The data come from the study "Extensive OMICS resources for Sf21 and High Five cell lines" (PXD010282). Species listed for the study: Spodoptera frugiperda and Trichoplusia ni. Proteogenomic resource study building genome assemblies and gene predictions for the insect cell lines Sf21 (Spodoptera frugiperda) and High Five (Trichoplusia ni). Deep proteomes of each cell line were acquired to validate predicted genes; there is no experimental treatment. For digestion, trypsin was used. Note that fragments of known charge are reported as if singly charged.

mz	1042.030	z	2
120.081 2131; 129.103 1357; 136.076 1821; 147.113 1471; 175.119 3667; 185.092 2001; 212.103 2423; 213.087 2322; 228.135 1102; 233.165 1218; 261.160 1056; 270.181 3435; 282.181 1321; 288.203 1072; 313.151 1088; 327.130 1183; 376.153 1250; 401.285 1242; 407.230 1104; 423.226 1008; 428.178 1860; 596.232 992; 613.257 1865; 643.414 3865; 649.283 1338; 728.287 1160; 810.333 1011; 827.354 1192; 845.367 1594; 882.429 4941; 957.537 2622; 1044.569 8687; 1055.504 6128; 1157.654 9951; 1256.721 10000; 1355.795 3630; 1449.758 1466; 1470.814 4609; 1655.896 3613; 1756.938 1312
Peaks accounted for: 175.119 is y1 +R, 288.203 is y2 +L, 401.285 is y3 +L, 643.414 is y5 +LE, 957.537 is y8 +AQD, 1044.569 is y9 +S, 1157.654 is y10 +L, 1256.721 is y11 +V, 1355.795 is y12 +V, 1470.814 is y13 +D, 1655.896 is y15 +GQ, 1756.938 is y16 +T, 213.087 is b2 +DP, 327.130 is b3 +N, 428.178 is b4 +T, 613.257 is b6 +GQ, 728.287 is b7 +D, 827.354 is b8 +V, 596.232 is b6-NH3, 810.333 is b8-NH3, 185.092 is a2, 212.103 is int. PN, 313.151 is int. PNT
Peptide call: DPNTGQDVVLSAQDLELLR
Confidence: 0.90
Modified residues: none; Molecular formula: C88H147N25O33; Calculated monoisotopic mass: 2082.0593 Da; Matched intensity: 68%; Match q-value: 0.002; Protein match: Ribosome biogenesis protein BOP1 homolog (LOC118267906, A0A9R0ETG4); Species: Spodoptera frugiperda; Order not shown by the fragments: D1-P2, G5-Q6, A12-D14, L15-E16